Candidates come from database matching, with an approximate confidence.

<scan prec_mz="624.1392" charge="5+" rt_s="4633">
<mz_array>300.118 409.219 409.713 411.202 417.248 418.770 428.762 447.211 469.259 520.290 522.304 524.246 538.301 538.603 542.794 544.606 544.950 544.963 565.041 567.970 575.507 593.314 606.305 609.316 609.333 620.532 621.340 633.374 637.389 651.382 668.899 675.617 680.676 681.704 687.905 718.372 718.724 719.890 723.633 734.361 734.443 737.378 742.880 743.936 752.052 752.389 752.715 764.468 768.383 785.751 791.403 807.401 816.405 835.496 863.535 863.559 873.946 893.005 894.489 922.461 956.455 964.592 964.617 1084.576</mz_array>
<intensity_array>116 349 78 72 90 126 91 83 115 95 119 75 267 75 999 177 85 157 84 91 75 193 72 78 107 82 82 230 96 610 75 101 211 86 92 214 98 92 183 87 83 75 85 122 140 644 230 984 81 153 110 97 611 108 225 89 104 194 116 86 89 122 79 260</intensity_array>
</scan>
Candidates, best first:
  LLSHSLLVTLASHLPSDFTPAVHASLDKF (prob. 90%)
Modifications: none; Elemental formula: C144H226N36O41; Calculated mass: 3115.6706 Da; Mass error: -3.5 ppm; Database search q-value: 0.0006; Neutral mass: 3115.660 Da; Residues the ladder does not order: L1-S5, A11-L14, P15-S16, P20-V22, H23-A24, S25-F29
Labelled peaks: 300.12 = internal-PSD; 409.22 = y7²⁺; 520.29 = b5-H2O; 538.30 = b5; 542.79 = y10²⁺; 544.61 = y15³⁺; 593.31 = y11²⁺; 609.33 = y5; 620.53 = precursor-H2O⁵⁺; 633.37 = b6-H2O; 651.38 = b6; 680.68 = y19³⁺; 718.37 = y20³⁺; 734.44 = b14-H2O²⁺; 752.05 = y21³⁺; 764.47 = b7; 807.40 = y15-H2O²⁺; 816.41 = y15²⁺; 835.50 = b16²⁺; 863.54 = b8; 893.01 = b17²⁺; 964.59 = b9; 1084.58 = y10

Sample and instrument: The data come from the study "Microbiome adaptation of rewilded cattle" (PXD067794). The biological material was derived from Bos taurus. Recorded for this sample: material: feces; setting: rewilded free-ranging herd, forest and coastal foraging; extract: microbial cell protein, in-gel tryptic digest. Proteolysis: trypsin. Recorded on timsTOF Pro.